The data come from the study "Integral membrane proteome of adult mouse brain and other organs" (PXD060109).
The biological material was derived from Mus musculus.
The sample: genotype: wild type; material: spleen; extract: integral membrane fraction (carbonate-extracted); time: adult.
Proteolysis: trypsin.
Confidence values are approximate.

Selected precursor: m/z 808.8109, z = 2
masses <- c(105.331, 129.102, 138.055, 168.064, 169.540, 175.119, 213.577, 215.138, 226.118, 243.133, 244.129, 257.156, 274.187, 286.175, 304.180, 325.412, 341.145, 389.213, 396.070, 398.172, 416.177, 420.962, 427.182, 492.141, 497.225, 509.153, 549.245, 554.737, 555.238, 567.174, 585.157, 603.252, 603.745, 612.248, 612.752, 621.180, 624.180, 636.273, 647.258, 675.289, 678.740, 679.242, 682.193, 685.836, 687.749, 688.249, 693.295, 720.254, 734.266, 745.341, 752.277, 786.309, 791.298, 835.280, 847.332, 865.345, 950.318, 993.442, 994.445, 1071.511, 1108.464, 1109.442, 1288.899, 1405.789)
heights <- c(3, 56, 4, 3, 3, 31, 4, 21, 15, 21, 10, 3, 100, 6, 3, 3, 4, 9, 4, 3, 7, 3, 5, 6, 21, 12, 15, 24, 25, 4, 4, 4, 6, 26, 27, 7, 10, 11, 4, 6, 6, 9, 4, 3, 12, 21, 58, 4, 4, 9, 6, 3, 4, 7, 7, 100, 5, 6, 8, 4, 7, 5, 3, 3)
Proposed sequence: IEC[+47.9847]DDKGDGSC[+57.0215]DVR
Confidence in the match: 90%
Next best: none found
Chemical formula: C59H97N19O30S2
Monoisotopic mass: 1615.6090 Da
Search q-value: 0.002
Precursor neutral mass: 1615.607 Da
Order not shown by the fragments: I1-E2, G7-D8
Annotation: y8+ (865.345), y2+ (274.187), y6+ (693.295), y1+ (175.119), y11++ 13C (612.752), y11++ (612.248), y10++ 13C (555.238), y10++ (554.737), y9++ (497.225), a2+ (215.138), b2+ (243.133), y4+ (549.245), y12++ (687.749), b4+ (509.153), y5+ (636.273), int(DK) (244.129), b5+ (624.180), y12-NH3++ (679.242), y3+ (389.213), y10+ (1108.464), y8-H2O+ (847.332), int(DDKG) (416.177), y12-H2O++ (678.740), y11-NH3++ (603.745), y9+ (993.442), y6-H2O+ (675.289), b6+ (752.277), y11-H2O++ (603.252), b6-H2O+ (734.266), int(EC[+47.9847]D) (396.070), y2-NH3+ (257.156)